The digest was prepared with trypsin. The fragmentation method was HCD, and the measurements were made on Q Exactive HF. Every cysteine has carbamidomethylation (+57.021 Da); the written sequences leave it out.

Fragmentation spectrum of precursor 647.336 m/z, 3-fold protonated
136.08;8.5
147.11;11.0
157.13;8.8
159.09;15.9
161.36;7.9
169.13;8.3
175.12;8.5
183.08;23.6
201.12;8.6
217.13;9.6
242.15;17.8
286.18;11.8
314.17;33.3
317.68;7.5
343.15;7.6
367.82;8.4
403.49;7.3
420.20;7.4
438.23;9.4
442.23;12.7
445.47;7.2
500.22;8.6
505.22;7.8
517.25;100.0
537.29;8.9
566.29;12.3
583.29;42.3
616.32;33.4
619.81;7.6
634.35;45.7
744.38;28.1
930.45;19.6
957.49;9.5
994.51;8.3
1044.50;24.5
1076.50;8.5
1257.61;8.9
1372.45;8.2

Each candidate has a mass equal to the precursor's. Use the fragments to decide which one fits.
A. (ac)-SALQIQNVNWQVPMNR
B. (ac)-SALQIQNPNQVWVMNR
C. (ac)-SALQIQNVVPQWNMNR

A

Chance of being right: 0.90
Ion assignments: 175.12 -> y1, 420.20 -> y3, 517.25 -> y4, 616.32 -> y5, 744.38 -> y6, 930.45 -> y7, 1044.50 -> y8, 1257.61 -> y10, 314.17 -> b3, 442.23 -> b4, 500.22 -> y4-NH3, 183.08 -> b2-H2O, 286.18 -> a3, 242.15 -> LQ internal, 159.09 -> imm(W)